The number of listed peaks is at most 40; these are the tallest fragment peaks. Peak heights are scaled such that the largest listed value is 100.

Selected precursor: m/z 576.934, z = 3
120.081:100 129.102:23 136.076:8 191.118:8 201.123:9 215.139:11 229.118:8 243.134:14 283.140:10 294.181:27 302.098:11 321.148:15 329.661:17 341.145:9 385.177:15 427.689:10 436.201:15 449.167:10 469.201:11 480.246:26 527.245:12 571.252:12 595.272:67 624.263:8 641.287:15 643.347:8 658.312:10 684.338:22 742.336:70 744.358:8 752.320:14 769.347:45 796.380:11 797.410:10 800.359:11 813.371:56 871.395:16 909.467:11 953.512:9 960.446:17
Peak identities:
120.081  imm(F)
742.336  y6+
595.272  y5+
813.371  y7+
769.347  b7+
294.181  y2+
480.246  y4+
129.102  y1-H2O+
960.446  y8+
385.177  b7++
641.287  b6+
321.148  b6++
752.320  b7-NH3+
527.245  b5+
571.252  precursor-NH3+++
302.098  int. N[+0.9840]GE
469.201  int. PENQ
449.167  int. FN[+0.9840]GE
283.140  b3-H2O+
341.145  int. PEN
624.263  b6-NH3+
Matches:
1. DGKPENQFAFN[+0.9840]GEFK (confidence 0.99)
Formula: C78H109N19O26; Explained intensity: 73%; Cleavages seen: 8 of 14; From protein: Inorganic pyrophosphatase 2, mitochondrial (PPA2, Q9H2U2); Taxon: Homo sapiens; Measured neutral mass: 1727.780 Da

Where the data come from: The sample was taken from Homo sapiens. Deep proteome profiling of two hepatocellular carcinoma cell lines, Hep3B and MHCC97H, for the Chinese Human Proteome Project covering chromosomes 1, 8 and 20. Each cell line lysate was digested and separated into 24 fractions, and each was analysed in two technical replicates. Experimental condition: run type: fraction series; strain: Hep3B; material: cells; health: hepatocellular carcinoma; method: Q Exactive, data-dependent LC-MS/MS; fraction: fraction 23. Fragmentation method: HCD.